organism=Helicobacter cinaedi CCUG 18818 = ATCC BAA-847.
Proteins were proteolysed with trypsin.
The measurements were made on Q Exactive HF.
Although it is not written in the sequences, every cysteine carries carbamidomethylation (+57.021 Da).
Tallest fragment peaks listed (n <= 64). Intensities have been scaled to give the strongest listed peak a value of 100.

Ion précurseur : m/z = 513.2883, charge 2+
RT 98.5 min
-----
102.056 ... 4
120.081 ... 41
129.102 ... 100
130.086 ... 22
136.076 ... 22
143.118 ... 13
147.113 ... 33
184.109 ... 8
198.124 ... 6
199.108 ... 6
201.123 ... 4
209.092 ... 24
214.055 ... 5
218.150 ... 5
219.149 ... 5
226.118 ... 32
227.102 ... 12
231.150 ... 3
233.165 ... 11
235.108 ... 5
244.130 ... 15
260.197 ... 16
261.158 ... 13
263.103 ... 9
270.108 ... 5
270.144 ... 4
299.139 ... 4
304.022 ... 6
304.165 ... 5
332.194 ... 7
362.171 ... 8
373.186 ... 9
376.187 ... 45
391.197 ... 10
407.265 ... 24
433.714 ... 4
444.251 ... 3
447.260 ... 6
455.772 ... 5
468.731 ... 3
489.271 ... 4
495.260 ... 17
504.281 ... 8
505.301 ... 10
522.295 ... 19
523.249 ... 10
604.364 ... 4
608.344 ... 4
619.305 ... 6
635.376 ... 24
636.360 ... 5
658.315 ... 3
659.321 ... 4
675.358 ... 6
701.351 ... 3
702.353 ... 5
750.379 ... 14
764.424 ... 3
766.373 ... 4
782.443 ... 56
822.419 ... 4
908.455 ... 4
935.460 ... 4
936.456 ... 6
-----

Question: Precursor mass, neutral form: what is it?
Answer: 1024.562 Da = 2 × (m/z − 1.00728).

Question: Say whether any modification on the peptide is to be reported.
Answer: No, there is none to report.

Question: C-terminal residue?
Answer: Lysine, symbol K.

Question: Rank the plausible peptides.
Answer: DKFLDFLK - 99%

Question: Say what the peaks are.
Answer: 120.081 = F immonium | 129.102 = y1-18 | 130.086 = y1-17 | 147.113 = y1 | 226.118 = b2-18 | 227.102 = b2-17 | 233.165 = internal FL-28 | 235.108 = internal DF-28 | 244.130 = b2 | 260.197 = y2 | 261.158 = internal FL | 263.103 = internal DF | 373.186 = b3-18 | 376.187 = internal FLD | 391.197 = b3 | 407.265 = y3 | 447.260 = y7-17^2 | 455.772 = y7^2 | 489.271 = internal LDFL | 504.281 = b4 | 522.295 = y4 | 619.305 = b5 | 635.376 = y5 | 766.373 = b6 | 782.443 = y6

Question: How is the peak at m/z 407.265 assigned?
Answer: It is y3 at m/z 407.265: the last 3 residues (FLK), charge 1+.

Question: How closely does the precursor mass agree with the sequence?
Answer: Calc. m/z 513.2869, error +2.6 ppm.